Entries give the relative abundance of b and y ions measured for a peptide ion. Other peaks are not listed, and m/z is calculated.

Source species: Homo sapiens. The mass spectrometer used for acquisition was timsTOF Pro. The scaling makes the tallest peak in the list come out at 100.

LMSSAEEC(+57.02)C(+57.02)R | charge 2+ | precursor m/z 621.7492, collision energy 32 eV
332.164 95 b3
495.180 34 y3
624.223 22 y4
753.265 50 y5
824.303 70 y6
911.335 87 y7
998.367 100 y8

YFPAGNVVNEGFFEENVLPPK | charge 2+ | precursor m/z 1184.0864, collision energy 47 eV
341.218 63 y3
408.192 59 b3
454.302 82 y4
479.229 54 b4
536.250 32 b5
553.371 46 y5
667.414 78 y6
749.362 64 b7
848.430 73 b8
962.473 48 b9
1072.567 34 y9
1091.516 100 b10
1519.743 8 y13

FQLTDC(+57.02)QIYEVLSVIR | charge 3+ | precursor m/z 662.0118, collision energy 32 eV
276.134 75 b2
288.203 29 y2
387.271 48 y3
389.218 33 b3
474.303 46 y4
490.266 27 b4
587.388 60 y5
605.293 26 b5
686.456 100 y6
765.324 41 b6
815.499 60 y7
893.382 39 b7
978.562 76 y8
1006.466 38 b8
1091.646 50 y9
1169.530 54 b9
1219.704 40 y10
1298.572 6 b10
1494.762 40 y12

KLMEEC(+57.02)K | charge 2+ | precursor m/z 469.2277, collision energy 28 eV
307.143 55 y2
436.186 100 y3
565.229 95 y4
631.312 79 b5
696.269 33 y5
809.353 50 y6

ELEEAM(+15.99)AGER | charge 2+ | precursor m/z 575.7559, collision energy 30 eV
432.220 100 y4
579.255 74 y5
650.293 84 y6
779.335 81 y7
908.378 63 y8

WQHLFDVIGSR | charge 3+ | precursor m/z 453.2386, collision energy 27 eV
315.145 28 b2
319.172 100 y3
432.257 57 y4
452.204 34 b3
520.272 11 b8++
531.325 41 y5
565.288 27 b4
646.352 59 y6
712.357 27 b5
793.420 28 y7
827.383 23 b6
906.504 31 y8
926.452 13 b7

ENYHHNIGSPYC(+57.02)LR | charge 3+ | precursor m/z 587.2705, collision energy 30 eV
398.195 75 y6++
448.234 100 y3
483.215 18 b8++
608.798 85 y10++
611.297 73 y4
677.328 15 y11++
681.274 21 b5
708.350 83 y5
795.317 6 b6
795.382 70 y6
852.403 61 y7
1079.530 39 y9
1216.589 30 y10

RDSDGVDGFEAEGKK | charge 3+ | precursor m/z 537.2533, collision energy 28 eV
275.208 100 y2
332.229 63 y3
404.714 5 y7++
461.272 45 y4
661.352 97 y6
668.276 31 b13++
808.420 86 y7
949.401 42 b9

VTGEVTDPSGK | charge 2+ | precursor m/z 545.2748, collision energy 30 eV
204.134 76 y2
387.187 32 b4
388.219 100 y4
604.294 46 y6
702.330 42 b7
703.362 33 y7
886.415 31 b9
889.426 86 y9
990.474 64 y10

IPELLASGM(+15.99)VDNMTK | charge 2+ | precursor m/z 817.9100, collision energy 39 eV
340.187 79 b3
453.271 70 b4
566.355 62 b5
608.271 63 y5
637.392 90 b6
707.339 86 y6
724.424 90 b7
911.396 21 y8
998.428 21 y9
1069.465 100 y10
1182.549 44 y11
1521.729 40 y14

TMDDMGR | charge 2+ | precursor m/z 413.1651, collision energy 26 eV
363.181 56 y3
478.208 64 y4
593.235 100 y5
651.211 4 b6
724.275 32 y6

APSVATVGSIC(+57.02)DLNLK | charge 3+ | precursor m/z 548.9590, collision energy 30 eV
256.129 88 b3
374.240 93 y3
426.235 79 b5
510.263 63 y9++
527.282 58 b6
559.797 100 y10++
602.351 71 y5
626.351 83 b7
762.381 92 y6
770.404 74 b9
875.466 76 y7
962.498 92 y8
1019.519 69 y9
1219.635 76 y11

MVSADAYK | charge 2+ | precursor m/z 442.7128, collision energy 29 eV
310.176 4 y2
381.213 30 y3
496.240 9 y4
504.212 21 b5
654.309 100 y6
753.378 27 y7